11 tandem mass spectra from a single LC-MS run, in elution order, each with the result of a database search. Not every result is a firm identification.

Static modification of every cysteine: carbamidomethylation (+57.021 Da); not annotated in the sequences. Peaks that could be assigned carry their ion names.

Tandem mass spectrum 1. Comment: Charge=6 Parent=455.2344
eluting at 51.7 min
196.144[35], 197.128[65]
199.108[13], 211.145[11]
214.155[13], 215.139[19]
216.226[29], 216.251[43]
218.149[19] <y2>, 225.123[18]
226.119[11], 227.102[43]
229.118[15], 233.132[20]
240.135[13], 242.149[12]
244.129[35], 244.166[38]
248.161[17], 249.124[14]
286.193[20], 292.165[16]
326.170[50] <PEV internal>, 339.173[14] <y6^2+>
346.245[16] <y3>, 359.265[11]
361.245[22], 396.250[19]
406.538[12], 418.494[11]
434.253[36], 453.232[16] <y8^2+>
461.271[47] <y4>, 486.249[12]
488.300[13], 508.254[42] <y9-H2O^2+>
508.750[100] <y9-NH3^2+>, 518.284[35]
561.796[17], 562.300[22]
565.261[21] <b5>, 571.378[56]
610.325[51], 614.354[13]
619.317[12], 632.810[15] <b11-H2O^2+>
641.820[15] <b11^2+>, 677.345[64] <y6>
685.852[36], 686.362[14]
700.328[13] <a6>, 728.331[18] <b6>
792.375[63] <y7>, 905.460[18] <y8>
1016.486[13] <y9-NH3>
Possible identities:
1) SAYKDYKPEVTAQVIQLDSEDKAK | probable, 90%

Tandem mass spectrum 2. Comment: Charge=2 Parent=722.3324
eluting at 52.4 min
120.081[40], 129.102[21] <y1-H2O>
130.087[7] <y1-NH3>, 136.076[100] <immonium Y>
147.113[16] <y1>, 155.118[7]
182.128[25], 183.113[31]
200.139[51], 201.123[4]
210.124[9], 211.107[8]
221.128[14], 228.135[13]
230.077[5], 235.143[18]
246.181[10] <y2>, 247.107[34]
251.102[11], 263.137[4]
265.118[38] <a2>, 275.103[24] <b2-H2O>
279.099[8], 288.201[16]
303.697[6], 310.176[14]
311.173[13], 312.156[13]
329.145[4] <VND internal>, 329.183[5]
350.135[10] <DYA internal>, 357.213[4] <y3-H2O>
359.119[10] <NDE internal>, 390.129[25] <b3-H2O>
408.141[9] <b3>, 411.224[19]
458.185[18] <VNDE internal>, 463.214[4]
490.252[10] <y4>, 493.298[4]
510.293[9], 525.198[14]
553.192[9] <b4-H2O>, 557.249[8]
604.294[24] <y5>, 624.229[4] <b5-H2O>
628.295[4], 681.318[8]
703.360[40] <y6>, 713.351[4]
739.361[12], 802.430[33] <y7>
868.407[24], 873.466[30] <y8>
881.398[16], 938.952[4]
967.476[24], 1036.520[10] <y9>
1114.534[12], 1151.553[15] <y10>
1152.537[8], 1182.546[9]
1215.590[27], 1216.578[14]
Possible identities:
1) EYDYAVVNDEVK | confident, 99%

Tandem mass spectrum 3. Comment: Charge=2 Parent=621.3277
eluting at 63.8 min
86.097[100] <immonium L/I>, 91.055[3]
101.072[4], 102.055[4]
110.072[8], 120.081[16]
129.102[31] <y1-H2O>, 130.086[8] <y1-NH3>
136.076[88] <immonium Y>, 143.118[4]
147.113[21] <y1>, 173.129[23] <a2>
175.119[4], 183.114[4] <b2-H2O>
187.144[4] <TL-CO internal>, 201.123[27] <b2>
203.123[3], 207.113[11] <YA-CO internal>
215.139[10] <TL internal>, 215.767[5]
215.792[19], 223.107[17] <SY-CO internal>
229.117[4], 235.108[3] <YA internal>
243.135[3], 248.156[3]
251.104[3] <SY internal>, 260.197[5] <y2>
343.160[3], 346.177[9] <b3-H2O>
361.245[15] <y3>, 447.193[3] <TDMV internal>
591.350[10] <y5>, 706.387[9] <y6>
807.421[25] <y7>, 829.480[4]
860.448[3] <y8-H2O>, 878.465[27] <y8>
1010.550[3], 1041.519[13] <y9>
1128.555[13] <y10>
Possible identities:
1) LSYATDMVTLK | confident, 99%

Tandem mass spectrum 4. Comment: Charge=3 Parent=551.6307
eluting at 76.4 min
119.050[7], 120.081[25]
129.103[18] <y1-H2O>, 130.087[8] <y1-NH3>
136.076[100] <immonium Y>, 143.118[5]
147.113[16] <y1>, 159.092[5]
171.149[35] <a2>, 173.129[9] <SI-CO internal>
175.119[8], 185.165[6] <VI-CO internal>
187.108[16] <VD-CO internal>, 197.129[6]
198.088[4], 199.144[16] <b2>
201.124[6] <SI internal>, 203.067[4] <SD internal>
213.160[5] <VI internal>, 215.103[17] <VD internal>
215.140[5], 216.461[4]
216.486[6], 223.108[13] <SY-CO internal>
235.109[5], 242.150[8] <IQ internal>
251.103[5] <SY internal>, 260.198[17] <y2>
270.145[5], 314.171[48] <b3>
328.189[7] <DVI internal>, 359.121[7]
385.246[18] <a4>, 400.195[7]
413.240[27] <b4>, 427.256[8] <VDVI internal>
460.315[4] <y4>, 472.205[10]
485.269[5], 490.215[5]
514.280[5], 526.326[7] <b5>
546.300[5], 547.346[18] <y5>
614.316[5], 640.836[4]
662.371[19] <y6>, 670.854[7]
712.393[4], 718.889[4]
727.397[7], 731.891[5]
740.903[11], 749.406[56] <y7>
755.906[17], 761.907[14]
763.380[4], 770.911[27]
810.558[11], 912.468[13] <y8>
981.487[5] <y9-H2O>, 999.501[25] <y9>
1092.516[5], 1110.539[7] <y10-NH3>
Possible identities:
1) VVDVIQSYSDSSIIK | confident, 99%

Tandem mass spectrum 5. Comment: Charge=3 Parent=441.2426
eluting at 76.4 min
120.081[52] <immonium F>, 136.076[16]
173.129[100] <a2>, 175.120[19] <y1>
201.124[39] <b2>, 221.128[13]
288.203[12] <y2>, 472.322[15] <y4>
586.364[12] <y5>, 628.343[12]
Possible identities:
1) SLATFDTNALIR | probable, 90%

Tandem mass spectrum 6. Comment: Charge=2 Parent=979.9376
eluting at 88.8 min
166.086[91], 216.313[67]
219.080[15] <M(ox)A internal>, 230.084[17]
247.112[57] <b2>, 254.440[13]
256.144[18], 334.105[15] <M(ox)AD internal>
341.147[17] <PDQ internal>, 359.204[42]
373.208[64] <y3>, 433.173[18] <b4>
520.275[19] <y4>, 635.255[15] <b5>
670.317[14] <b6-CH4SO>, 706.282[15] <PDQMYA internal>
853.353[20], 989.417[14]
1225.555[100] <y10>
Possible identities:
1) VM(ox)ADW(ox)VPDQMYAFPEK | likely, 70%
2) VM(ox)ADWVPDQM(ox)YAFPEK | unlikely, 20%
The site of the modification is ambiguous.

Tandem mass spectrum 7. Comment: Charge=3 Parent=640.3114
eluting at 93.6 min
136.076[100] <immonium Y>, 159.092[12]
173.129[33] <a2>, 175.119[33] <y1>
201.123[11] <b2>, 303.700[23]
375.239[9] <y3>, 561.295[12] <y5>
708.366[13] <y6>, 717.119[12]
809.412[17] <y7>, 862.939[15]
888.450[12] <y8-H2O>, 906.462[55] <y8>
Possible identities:
1) SINSYGDLYPTFADVTR | probable, 90%

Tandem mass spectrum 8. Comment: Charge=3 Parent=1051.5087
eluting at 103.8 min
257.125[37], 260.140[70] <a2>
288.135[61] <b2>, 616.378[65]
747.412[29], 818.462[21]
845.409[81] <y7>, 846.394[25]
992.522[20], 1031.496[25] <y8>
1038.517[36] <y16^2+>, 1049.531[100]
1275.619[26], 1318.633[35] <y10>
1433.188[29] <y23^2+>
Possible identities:
1) TWTQSTEKDFRPLLMTWWPSQETQR | possible, 60%

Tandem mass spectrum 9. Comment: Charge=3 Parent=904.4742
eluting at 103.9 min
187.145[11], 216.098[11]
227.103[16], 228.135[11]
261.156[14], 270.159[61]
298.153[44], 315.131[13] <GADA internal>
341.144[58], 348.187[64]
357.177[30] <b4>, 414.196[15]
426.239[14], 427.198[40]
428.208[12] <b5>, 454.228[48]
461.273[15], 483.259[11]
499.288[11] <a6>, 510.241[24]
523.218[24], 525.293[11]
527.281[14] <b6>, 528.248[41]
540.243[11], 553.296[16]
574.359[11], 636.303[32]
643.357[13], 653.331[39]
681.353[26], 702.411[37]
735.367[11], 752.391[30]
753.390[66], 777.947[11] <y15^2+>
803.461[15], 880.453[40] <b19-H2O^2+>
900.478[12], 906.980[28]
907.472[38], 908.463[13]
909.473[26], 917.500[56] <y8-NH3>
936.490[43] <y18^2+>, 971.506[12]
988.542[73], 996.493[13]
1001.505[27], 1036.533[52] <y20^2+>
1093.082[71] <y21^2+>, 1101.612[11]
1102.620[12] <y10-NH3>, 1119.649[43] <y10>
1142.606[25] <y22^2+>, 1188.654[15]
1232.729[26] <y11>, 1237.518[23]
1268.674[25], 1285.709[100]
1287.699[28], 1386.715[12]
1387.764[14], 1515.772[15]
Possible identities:
1) LGADAVIAEGMEAGGHIGKLTTMTLVR | probable, 90%

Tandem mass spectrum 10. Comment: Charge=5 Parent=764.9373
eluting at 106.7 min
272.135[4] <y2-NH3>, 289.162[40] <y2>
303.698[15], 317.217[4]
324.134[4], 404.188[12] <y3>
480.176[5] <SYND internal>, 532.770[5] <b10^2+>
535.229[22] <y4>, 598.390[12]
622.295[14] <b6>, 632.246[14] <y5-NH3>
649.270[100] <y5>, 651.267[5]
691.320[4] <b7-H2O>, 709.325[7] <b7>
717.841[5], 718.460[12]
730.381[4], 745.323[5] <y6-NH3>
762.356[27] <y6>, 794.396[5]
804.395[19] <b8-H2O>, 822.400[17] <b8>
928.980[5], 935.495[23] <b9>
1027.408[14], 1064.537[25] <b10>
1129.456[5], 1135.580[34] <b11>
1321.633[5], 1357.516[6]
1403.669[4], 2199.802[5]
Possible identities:
1) AANDHLSILEAWSYNDTPYLHDDGDNMINMDNR | probable, 90%

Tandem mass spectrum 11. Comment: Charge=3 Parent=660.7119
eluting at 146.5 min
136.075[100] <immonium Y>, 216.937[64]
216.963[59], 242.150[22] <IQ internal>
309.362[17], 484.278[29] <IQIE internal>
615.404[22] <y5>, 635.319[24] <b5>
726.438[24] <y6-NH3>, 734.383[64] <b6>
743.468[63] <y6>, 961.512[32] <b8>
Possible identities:
1) LPYFNVLNYIQIELIK | probable, 90%

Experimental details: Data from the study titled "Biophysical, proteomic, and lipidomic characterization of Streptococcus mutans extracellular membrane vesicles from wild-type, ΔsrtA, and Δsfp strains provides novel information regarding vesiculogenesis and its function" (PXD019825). The sample under study is from Streptococcus mutans serotype C. Experimental condition: material: cytoplasmic membrane; medium: Terleckyj defined medium; genotype: srtA deletion. For digestion, trypsin was used. Acquired on Q Exactive HF.